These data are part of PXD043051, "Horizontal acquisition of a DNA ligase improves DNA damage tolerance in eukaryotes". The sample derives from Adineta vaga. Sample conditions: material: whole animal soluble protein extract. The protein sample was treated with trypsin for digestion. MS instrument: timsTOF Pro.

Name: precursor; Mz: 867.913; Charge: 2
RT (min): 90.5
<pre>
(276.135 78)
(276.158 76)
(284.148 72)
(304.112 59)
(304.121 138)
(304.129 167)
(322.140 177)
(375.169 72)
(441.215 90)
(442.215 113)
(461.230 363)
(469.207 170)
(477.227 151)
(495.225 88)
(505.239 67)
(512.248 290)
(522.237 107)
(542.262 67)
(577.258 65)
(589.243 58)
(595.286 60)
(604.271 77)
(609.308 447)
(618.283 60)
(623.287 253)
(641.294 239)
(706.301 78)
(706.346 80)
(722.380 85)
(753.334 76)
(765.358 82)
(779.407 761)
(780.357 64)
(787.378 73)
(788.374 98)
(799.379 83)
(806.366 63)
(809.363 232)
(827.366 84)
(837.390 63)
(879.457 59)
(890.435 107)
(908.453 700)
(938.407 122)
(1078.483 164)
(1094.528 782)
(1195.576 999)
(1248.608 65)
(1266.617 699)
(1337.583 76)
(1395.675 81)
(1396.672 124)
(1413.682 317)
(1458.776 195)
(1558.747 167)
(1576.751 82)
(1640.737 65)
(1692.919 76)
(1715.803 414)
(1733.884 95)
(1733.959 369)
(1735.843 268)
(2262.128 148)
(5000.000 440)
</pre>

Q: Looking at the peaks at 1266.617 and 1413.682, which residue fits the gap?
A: The gap comes to 147.065. The residue that fits is phenylalanine (F), residue mass 147.068.

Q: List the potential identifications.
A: GTYFATWEGLFWEK
Assignment confidence: 99%

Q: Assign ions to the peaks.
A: 276.158: y2, 304.129: b3-H2O, 322.140: b3, 441.215: a4, 469.207: b4, 522.237: b5-H2O, 609.308: y4, 623.287: b6-H2O, 641.294: b6, 722.380: y5, 779.407: y6, 780.357: y12-NH3++, 799.379: a7, 809.363: b7-H2O, 827.366: b7, 890.435: y7-H2O, 908.453: y7, 938.407: b8-H2O, 1094.528: y8, 1195.576: y9, 1248.608: y10-H2O, 1266.617: y10, 1395.675: y11-H2O, 1396.672: y11-NH3, 1413.682: y11, 1558.747: y12-H2O, 1576.751: y12